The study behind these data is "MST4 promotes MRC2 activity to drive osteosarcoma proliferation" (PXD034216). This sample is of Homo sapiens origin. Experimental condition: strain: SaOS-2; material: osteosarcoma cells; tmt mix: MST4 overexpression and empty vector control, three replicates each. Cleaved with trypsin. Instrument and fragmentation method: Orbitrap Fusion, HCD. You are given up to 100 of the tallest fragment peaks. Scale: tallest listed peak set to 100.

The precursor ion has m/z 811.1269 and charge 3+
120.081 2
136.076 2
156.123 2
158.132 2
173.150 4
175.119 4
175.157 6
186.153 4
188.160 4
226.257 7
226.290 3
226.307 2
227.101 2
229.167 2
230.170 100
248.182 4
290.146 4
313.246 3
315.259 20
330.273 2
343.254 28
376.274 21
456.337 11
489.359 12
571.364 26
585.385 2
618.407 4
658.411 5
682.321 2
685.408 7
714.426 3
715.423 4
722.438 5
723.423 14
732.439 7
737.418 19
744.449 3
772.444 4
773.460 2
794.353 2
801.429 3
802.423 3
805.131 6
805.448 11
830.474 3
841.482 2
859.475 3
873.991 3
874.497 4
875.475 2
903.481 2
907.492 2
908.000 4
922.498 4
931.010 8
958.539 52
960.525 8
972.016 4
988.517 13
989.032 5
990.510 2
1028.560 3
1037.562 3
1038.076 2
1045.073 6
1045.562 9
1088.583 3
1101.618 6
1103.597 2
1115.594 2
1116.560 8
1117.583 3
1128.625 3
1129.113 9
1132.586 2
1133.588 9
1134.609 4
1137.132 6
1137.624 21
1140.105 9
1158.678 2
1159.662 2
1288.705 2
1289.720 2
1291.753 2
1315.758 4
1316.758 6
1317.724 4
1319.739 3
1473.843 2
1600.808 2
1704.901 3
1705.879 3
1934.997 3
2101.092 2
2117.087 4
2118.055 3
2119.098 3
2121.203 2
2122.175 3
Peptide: [TMT6plex]-IIDNSSEQK[TMT6plex]PENELK[TMT6plex], firm
Mods: a TMT 6/10/11-plex tag on the N-terminus, a TMT 6/10/11-plex tag on K9 and a TMT 6/10/11-plex tag on K15 | Chemical formula: C97[13C]12H182N23[15N]3O35 | Error: +0.6 ppm | Intensity explained: 63% | Bonds covered: 13 of 14 | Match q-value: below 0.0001 | Protein: Probable JmjC domain-containing histone demethylation protein 2C (JMJD1C, Q15652) | Residues: 388-402 | Neutral mass: 2430.359 Da
Matched peaks: 230.170 [whole tag] | 958.539 [y(6)] | 343.254 [b(1)] | 571.364 [b(3)] | 376.274 [y(1)] | 315.259 [a(1)] | 737.418 [b(9)^2+] | 988.517 [b(7)] | 489.359 [y(2)] | 456.337 [b(2)] | 805.448 [p-NH3^3+] | 931.010 [y(12)^2+] | 1116.560 [b(8)] | 960.525 [a(7)] | 685.408 [b(4)] | 732.439 [y(4)] | 805.131 [p-H2O^3+] | 1045.073 [y(14)^2+] | 658.411 [y(7)^2+] | 722.438 [y(8)^2+] | 715.423 [y(4)-NH3] | 908.000 [b(12)^2+ isotope] | 972.016 [b(13)^2+] | 618.407 [y(3)] | 772.444 [b(5)] | 874.497 [y(11)^2+ isotope] | 922.498 [y(12)-NH3^2+] | 714.426 [y(4)-H2O] | 1028.560 [b(14)^2+] | 1088.583 [a(8)] | 859.475 [b(6)] | 744.449 [a(5)] | 830.474 [y(10)^2+] | 873.991 [y(11)^2+] | 907.492 [b(12)^2+] | 1473.843 [b(9)]